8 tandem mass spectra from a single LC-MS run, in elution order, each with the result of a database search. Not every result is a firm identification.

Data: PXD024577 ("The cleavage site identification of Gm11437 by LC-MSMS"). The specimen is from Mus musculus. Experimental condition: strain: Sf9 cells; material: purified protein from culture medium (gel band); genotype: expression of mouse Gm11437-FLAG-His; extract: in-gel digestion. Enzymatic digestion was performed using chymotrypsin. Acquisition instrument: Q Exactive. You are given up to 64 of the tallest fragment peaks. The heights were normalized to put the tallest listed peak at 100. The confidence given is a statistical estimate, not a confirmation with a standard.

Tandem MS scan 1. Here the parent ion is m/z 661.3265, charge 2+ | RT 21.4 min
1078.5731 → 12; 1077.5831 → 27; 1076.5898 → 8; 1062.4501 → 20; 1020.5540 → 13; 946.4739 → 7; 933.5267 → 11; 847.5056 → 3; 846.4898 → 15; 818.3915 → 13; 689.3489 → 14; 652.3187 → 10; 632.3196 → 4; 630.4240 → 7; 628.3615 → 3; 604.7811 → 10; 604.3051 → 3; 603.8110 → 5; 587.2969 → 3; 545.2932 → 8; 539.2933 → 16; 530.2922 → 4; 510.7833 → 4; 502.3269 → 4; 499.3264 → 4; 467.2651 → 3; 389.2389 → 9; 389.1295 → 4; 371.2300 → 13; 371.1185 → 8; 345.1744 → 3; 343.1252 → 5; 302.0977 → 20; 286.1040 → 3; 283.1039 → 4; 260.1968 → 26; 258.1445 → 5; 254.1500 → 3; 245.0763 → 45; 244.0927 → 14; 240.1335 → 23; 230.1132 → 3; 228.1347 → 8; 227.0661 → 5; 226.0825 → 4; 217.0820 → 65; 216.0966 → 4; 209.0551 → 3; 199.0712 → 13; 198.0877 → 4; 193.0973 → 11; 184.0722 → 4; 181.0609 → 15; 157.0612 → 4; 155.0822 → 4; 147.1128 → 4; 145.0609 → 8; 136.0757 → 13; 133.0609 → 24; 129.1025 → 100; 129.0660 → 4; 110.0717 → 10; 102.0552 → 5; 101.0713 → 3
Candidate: DQ(deam)GSSSEKIQ(deam)KL (almost certain)
Theoretical neutral mass: 1320.6409 Da
Source protein: Chymotrypsinogen A (P00766)
Protein positions: 72-83
Organism: Bos taurus
Annotated peaks:
  102.0552 immonium E
  145.0609 int(GS)
  217.0820 a2
  227.0661 b2-H2O
  240.1335 int(EK-H2O)
  245.0763 b2
  258.1445 int(EK)
  260.1968 y2
  302.0977 b3
  345.1744 int(SEK)
  371.1185 b4-H2O
  371.2300 y6-H2O^2
  389.1295 b4
  389.2389 y3
  467.2651 y8^2
  499.3264 int(KIQ(deam)K)
  502.3269 y4
  510.7833 y9^2
  530.2922 y10-H2O^2
  539.2933 y10^2
  603.8110 y11^2
  630.4240 y5
  652.3187 p-H2O^2
  846.4898 y7
  933.5267 y8
  1020.5540 y9
  1062.4501 b10
  1077.5831 y10

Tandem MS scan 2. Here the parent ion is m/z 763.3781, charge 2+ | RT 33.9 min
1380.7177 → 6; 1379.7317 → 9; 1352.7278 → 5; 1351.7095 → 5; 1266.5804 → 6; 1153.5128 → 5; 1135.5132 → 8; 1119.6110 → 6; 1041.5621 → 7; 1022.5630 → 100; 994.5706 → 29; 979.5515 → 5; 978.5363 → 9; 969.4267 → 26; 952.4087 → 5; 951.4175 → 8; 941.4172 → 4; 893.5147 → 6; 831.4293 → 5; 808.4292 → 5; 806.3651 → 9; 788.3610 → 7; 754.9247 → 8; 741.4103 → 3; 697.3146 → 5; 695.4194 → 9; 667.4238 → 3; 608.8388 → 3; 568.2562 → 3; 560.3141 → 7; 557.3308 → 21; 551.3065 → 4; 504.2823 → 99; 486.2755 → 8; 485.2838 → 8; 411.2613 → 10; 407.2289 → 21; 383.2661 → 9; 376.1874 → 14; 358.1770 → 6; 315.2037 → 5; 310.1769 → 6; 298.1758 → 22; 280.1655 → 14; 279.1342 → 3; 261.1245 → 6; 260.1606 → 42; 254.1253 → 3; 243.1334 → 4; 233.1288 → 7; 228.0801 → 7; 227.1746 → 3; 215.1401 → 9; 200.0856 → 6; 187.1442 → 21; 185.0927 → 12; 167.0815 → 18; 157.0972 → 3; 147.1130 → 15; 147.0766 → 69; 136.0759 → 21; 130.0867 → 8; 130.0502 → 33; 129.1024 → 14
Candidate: GNTKSSGSSYPSLLQ (highly likely)
Theoretical neutral mass: 1524.7420 Da
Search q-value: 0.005
Source protein: Trypsin (P00761)
Protein positions: 130-144
Organism: Sus scrofa
Termini: one end was not made by the enzyme
Annotated peaks:
  130.0502 y1-NH3
  136.0759 immonium Y
  147.0766 y1
  243.1334 y2-NH3
  260.1606 y2
  280.1655 int(PSL-H2O)
  298.1758 int(PSL)
  411.2613 int(PSLL)
  557.3308 y5
  568.2562 b12-H2O^2
  788.3610 b9-H2O
  806.3651 b9
  951.4175 b10-H2O
  952.4087 b10-NH3
  969.4267 b10
  1153.5128 b12

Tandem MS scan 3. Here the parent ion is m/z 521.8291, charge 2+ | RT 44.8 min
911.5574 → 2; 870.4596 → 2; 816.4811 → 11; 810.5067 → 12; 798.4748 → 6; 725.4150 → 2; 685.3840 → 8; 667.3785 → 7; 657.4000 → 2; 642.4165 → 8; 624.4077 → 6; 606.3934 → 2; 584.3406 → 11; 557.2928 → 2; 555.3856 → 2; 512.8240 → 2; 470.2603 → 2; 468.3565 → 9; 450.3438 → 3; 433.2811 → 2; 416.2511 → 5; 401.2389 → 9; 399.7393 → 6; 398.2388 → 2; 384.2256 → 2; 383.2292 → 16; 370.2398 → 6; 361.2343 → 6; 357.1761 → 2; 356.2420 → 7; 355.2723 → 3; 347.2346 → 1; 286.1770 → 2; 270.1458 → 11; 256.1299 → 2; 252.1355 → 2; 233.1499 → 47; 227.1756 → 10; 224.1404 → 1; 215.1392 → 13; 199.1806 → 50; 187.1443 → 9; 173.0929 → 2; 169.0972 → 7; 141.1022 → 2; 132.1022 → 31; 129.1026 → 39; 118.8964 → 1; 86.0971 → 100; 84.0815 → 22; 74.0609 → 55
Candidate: LIKLSSPATL (almost certain)
Theoretical neutral mass: 1041.6434 Da
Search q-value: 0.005
Source protein: Trypsin (P00761)
Protein positions: 95-104
Organism: Sus scrofa
Termini: one end was not made by the enzyme
Annotated peaks:
  74.0609 immonium T
  84.0815 immonium K-NH3
  86.0971 immonium L/I
  132.1022 y1
  141.1022 int(PA-CO)
  169.0972 int(PA)
  173.0929 int(AT)
  199.1806 a2
  215.1392 y2-H2O
  227.1756 b2
  233.1499 y2
  252.1355 int(PAT-H2O)
  256.1299 int(SPA)
  270.1458 int(PAT)
  286.1770 y3-H2O
  355.2723 b3
  357.1761 int(SPAT)
  361.2343 b7-H2O^2
  370.2398 b7^2
  383.2292 y4-H2O
  399.7393 y8-H2O^2
  401.2389 y4
  416.2511 int(KLSS)
  450.3438 b4-H2O
  468.3565 b4
  470.2603 y5-H2O
  512.8240 p-H2O^2
  555.3856 b5
  557.2928 y6-H2O
  624.4077 b6-H2O
  642.4165 b6
  798.4748 y8-H2O
  810.5067 b8
  816.4811 y8
  911.5574 b9

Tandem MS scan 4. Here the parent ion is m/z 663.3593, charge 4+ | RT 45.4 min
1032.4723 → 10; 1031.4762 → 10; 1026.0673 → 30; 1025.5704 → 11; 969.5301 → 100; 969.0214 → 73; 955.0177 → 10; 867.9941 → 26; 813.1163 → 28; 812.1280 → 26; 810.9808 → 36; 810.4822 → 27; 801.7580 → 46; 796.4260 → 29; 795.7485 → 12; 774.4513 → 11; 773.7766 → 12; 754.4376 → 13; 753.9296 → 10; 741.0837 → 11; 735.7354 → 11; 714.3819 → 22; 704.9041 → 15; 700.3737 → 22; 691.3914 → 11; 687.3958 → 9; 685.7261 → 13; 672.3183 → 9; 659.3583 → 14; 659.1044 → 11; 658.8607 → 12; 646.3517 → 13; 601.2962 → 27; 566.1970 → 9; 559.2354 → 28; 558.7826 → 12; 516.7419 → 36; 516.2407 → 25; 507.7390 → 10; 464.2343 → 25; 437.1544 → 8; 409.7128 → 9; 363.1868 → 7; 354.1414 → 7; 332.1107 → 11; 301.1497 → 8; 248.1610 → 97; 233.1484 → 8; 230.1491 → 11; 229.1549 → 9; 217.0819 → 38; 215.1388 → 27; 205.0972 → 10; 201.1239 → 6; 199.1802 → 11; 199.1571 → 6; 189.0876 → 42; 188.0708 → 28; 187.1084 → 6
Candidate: SEDVRSNKDLVVRVPLEIHTDTK (highly likely)
Theoretical neutral mass: 2649.4086 Da
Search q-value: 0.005
Source protein: Uncharacterized protein C17orf78 homolog (Gm11437, Q5QR91)
Protein positions: 36-58
Organism: Mus musculus
Termini: one end was not made by the enzyme
Annotated peaks:
  189.0876 a2
  217.0819 b2
  230.1491 y2-H2O
  248.1610 y2
  301.1497 y5^2
  332.1107 b3
  354.1414 int(HTD)
  363.1868 y3
  464.2343 y4
  516.2407 b9^2
  601.2962 y5
  646.3517 b17^3
  658.8607 p-H2O^4
  659.1044 p-NH3^4
  659.3583 p-NH3^4 13C
  714.3819 y6
  753.9296 y13^2
  754.4376 y13^2 13C
  773.7766 y20^3
  801.7580 b21^3
  810.4822 y14^2
  810.9808 y14^2 13C
  812.1280 y21^3
  867.9941 y15^2
  969.0214 b17^2
  969.5301 b17^2 13C
  1025.5704 b18^2
  1031.4762 b9
  1032.4723 b9 13C

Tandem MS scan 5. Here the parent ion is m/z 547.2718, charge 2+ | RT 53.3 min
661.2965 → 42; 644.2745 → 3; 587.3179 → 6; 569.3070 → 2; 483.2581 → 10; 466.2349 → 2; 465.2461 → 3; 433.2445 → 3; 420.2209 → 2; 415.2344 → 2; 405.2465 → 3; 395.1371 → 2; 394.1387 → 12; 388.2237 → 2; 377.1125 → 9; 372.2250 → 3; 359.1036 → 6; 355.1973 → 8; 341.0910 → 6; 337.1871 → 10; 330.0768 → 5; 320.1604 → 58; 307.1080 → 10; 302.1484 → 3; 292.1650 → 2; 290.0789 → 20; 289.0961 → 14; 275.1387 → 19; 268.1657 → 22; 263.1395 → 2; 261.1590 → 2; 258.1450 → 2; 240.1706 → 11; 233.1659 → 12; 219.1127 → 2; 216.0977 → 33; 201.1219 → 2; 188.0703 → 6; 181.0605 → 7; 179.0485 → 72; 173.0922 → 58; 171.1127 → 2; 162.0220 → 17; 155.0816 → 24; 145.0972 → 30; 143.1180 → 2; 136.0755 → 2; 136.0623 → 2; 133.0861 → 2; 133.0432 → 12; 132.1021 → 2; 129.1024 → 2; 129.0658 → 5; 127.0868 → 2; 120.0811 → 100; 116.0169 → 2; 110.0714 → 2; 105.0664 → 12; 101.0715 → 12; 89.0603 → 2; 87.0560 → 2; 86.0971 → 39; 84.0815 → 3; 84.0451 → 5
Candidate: TAFLPGISQC(cam) (almost certain)
Theoretical neutral mass: 1092.5274 Da
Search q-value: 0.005
Source protein: Uncharacterized protein C17orf78 homolog (Gm11437, Q5QR91)
Protein positions: 131-140
Organism: Mus musculus
Termini: one end was not made by the enzyme
Annotated peaks:
  84.0451 immonium Q-NH3
  86.0971 immonium L/I
  101.0715 immonium Q
  120.0811 immonium F
  133.0432 immonium C(cam)
  143.1180 int(GI-CO)
  145.0972 a2
  155.0816 b2-H2O
  171.1127 int(GI)
  173.0922 b2
  179.0485 y1
  201.1219 int(IS)
  216.0977 int(SQ)
  219.1127 int(AF)
  233.1659 int(FL-CO)
  258.1450 int(GIS)
  261.1590 int(FL)
  268.1657 int(LPG)
  289.0961 y2-H2O
  290.0789 y2-NH3
  292.1650 a3
  302.1484 b3-H2O
  307.1080 y2
  320.1604 b3
  355.1973 int(PGIS)
  377.1125 y3-NH3
  394.1387 y3
  405.2465 a4
  415.2344 b4-H2O
  433.2445 b4
  483.2581 int(PGISQ)
  569.3070 b6-H2O
  587.3179 b6
  644.2745 y6-NH3
  661.2965 y6

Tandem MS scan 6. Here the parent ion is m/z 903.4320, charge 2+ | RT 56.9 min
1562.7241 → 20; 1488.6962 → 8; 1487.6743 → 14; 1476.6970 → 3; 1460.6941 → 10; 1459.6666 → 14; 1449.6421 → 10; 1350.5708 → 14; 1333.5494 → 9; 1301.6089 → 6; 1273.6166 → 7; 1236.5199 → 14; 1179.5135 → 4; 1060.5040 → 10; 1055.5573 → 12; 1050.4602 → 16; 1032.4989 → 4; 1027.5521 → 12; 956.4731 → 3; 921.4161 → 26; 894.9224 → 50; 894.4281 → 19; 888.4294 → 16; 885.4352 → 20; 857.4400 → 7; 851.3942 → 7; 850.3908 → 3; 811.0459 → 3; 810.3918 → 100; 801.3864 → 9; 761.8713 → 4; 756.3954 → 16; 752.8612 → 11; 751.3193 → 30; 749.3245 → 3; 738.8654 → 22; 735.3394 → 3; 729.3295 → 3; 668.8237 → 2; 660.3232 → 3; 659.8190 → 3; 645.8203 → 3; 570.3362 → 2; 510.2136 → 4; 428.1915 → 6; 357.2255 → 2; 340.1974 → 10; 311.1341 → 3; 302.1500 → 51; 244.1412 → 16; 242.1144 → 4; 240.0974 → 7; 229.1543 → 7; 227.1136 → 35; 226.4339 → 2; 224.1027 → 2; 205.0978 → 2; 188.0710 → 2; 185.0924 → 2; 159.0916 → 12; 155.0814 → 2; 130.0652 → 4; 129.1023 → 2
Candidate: no peptide assigned

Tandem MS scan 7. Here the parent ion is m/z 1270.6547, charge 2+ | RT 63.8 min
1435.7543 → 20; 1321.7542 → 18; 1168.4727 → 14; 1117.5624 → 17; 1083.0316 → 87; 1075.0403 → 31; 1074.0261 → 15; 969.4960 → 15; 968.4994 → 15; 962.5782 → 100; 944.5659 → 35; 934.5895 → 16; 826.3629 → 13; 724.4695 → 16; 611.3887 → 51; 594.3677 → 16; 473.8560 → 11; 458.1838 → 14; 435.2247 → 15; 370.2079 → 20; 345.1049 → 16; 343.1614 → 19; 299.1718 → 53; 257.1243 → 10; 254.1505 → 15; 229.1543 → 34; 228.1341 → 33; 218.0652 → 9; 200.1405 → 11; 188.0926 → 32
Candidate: INAAKIITHPNFN(deam)GNTLDNDIML (more likely than not); else INAAKIITHPN(deam)FNGNTLDNDIML (less likely)
Source protein: Trypsin (P00761)
Protein positions: 73-95
Organism: Sus scrofa
Annotated peaks (first sequence):
  200.1405 a2
  228.1341 b2
  257.1243 int(NAA)
  299.1718 b3
  343.1614 int(LDN)
  345.1049 int(DND)
  370.2079 b4
  594.3677 b6-NH3
  611.3887 b6
  724.4695 b7
  944.5659 b9-H2O
  962.5782 b9
  968.4994 b18^2
  1074.0261 b20-H2O^2
  1083.0316 b20^2
  1435.7543 b13

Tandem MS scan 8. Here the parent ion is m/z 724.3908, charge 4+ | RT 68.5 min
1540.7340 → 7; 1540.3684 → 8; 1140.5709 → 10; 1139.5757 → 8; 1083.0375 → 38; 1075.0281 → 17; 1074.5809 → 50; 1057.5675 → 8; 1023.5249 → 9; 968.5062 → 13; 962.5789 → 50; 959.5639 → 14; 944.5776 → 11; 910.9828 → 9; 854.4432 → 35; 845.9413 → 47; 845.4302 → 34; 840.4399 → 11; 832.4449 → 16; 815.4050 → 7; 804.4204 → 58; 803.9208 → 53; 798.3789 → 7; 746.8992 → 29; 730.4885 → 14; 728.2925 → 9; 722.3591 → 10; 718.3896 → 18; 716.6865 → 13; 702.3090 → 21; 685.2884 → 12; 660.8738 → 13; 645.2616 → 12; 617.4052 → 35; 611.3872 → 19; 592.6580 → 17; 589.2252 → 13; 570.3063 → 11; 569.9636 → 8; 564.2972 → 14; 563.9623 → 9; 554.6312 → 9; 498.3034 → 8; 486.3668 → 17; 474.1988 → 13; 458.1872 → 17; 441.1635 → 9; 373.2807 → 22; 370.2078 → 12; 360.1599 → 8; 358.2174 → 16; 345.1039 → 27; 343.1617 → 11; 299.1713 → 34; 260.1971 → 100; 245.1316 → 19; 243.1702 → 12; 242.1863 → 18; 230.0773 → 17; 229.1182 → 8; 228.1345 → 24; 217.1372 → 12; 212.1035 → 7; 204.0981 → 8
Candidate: INAAKIITHPNFN(deam)GNTLDNDIMLIKL (highly likely)
Theoretical neutral mass: 2893.5372 Da
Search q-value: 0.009
Source protein: Trypsin (P00761)
Protein positions: 73-98
Organism: Sus scrofa
Annotated peaks:
  212.1035 int(PN)
  217.1372 int(IM-CO)
  228.1345 b2
  229.1182 int(LD)
  230.0773 int(DN)
  242.1863 y2-H2O
  243.1702 y2-NH3
  245.1316 int(IM)
  260.1971 y2
  299.1713 b3
  343.1617 int(LDN)
  345.1039 int(DND)
  358.2174 int(IML)
  360.1599 int(DIM)
  370.2078 b4
  373.2807 y3
  458.1872 int(LDND)
  474.1988 int(PNFN(deam))
  486.3668 y4
  498.3034 b5
  569.9636 b16^3
  611.3872 b6
  617.4052 y5
  645.2616 int(PNFN(deam)GN)
  660.8738 b12^2
  718.3896 b13^2
  722.3591 b20^3
  730.4885 y6
  746.8992 b14^2
  803.9208 b15^2
  804.4204 b15^2 13C
  854.4432 b16^2
  910.9828 b17^2
  959.5639 y8
  962.5789 b9
  968.5062 b18^2
  1057.5675 y9-NH3
  1074.5809 y9
  1083.0375 b20^2
  1139.5757 b21^2